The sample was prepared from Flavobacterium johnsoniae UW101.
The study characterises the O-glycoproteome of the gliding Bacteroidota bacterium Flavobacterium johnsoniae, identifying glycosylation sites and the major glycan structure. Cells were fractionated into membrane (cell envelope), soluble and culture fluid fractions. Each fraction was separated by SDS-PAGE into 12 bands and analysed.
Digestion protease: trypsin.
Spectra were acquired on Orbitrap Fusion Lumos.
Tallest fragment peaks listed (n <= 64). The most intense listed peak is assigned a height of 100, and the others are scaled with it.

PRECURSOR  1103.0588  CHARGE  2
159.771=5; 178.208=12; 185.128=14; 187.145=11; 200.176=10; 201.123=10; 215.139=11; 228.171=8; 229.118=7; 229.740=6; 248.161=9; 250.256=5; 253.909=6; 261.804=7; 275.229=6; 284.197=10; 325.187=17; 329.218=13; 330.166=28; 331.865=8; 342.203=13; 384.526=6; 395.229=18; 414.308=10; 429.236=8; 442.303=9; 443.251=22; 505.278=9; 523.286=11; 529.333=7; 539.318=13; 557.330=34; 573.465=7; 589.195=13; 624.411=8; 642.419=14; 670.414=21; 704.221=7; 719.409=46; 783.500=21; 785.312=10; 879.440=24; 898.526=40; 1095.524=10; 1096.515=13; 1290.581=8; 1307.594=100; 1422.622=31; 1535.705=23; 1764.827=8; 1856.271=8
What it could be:
1) KVTLDIIDPDTDC(+57.02)PVQFTK | 0.99
Modifications: carbamidomethylation on C13
Precursor mass error: -0.2 ppm
Matched intensity: 80%
Backbone bonds with an ion: 13 of 18
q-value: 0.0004
Species: Flavobacterium johnsoniae
Termini: one end was not made by the enzyme
Residues the ladder does not order: K1-V2, P9-D10, T11-D12, P14-V15, T18-K19
Annotated peaks: {"187.15": "internal TL-28", "200.18": "a2", "201.12": "internal VT", "215.14": "internal TL", "228.17": "b2", "229.12": "internal LD", "248.16": "y2", "325.19": "internal PVQ", "329.22": "b3", "330.17": "internal TLD", "342.20": "internal LDI", "395.23": "y3", "414.31": "a4", "429.24": "internal VTLD", "442.30": "b4", "443.25": "internal TLDI", "505.28": "y4-18", "523.29": "y4", "529.33": "a5", "539.32": "b5-18", "557.33": "b5", "589.20": "internal PDTDC(+57.02)", "642.42": "a6", "670.41": "b6", "719.41": "y6", "783.50": "b7", "879.44": "y7", "898.53": "b8", "1095.52": "y9", "1307.59": "y11", "1422.62": "y12", "1535.71": "y13"}